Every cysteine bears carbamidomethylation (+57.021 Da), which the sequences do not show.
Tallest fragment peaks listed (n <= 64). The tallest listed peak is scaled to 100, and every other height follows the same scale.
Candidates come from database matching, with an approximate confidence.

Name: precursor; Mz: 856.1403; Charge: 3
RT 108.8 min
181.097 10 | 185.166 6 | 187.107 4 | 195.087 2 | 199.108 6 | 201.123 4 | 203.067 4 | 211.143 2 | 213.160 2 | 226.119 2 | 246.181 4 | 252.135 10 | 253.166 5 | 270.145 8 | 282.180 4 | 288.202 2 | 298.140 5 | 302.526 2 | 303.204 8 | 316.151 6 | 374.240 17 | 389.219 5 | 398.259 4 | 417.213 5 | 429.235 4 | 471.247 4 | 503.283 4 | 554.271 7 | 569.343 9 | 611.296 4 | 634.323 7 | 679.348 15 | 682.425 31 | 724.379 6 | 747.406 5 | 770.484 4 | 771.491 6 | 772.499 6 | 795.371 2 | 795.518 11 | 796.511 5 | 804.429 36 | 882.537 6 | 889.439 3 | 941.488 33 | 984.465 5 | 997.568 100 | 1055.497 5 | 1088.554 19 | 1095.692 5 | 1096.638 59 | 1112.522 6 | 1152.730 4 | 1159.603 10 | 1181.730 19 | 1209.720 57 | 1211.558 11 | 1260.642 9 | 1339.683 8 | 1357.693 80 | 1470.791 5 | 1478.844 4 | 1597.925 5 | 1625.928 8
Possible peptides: {"IRDLALLSDVLPTAFHGLMEAGVK": 0.99}
Modifications: none; Formula: C116H192N30O33S; Theoretical neutral mass: 2565.3989 Da; Mass error: +0.1 ppm; Intensity explained: 86%; Bond coverage: 18 of 23; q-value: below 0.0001
Peak assignments: 181.10 is internal PT-H2O, 185.17 is internal VL-CO, 195.09 is internal HG, 199.11 is internal PT, 201.12 is internal LS, 203.07 is internal SD, 211.14 is internal LP, 213.16 is internal VL, 246.18 is y2, 252.14 is internal PTA-H2O, 253.17 is b2-NH3, 270.15 is internal PTA, 298.14 is internal LSD-H2O, 303.20 is y3, 316.15 is internal LSD, 374.24 is y4, 398.26 is b7^2, 417.21 is internal PTAF, 429.24 is internal LLSD, 471.25 is y9^2, 503.28 is y5, 554.27 is internal PTAFH, 569.34 is b5, 611.30 is internal PTAFHG, 634.32 is y6, 679.35 is y13^2, 682.43 is b6, 747.41 is y7, 804.43 is y8, 882.54 is b8, 941.49 is y9, 997.57 is b9, 1088.55 is y10, 1096.64 is b10, 1159.60 is y11, 1181.73 is a11, 1209.72 is b11, 1260.64 is y12, 1339.68 is y13-H2O, 1357.69 is y13, 1470.79 is y14, 1597.93 is a15, 1625.93 is b15

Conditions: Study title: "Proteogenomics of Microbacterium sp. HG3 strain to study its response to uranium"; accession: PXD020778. The sample originates from Microbacterium sp. The sample: strain: HG3. Protease: trypsin. The instrument used was Q Exactive HF.